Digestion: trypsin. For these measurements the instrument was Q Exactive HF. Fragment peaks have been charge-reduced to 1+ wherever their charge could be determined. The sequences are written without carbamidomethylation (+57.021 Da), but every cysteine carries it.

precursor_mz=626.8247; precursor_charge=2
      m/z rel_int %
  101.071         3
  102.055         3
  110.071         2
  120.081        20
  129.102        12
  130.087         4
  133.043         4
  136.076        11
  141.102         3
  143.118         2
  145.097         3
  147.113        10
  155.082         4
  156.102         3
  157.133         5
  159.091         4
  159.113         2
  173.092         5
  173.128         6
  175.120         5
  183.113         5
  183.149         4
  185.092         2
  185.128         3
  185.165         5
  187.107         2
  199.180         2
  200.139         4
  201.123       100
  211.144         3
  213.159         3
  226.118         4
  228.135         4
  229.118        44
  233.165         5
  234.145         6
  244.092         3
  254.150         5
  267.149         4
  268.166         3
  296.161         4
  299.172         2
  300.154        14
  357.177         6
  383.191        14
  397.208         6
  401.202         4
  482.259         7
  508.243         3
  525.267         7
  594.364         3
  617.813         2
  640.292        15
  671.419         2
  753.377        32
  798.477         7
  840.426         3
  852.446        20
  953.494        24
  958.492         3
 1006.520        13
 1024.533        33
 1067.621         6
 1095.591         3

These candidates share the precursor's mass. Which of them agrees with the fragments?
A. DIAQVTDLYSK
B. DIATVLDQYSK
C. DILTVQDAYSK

B.

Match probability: 0.99
What each peak is: 147.113 (y1+) | 234.145 (y2+) | 397.208 (y3+) | 525.267 (y4+) | 640.292 (y5+) | 753.377 (y6+) | 852.446 (y7+) | 953.494 (y8+) | 1024.533 (y9+) | 229.118 (b2+) | 300.154 (b3+) | 401.202 (b4+) | 129.102 (y1-H2O+) | 130.087 (y1-NH3+) | 508.243 (y4-NH3+) | 1006.520 (y9-H2O+) | 383.191 (b4-H2O+) | 482.259 (b5-H2O+) | 201.123 (a2+) | 617.813 (prec-H2O++) | 145.097 (internal AT-CO) | 155.082 (internal AT-H2O) | 157.133 (internal IA-CO) | 173.092 (internal AT) | 185.128 (internal IA) | 185.165 (internal VL-CO) | 213.159 (internal VL) | 244.092 (internal DQ) | 357.177 (internal LDQ) | 101.071 (imm. Q) | 136.076 (imm. Y)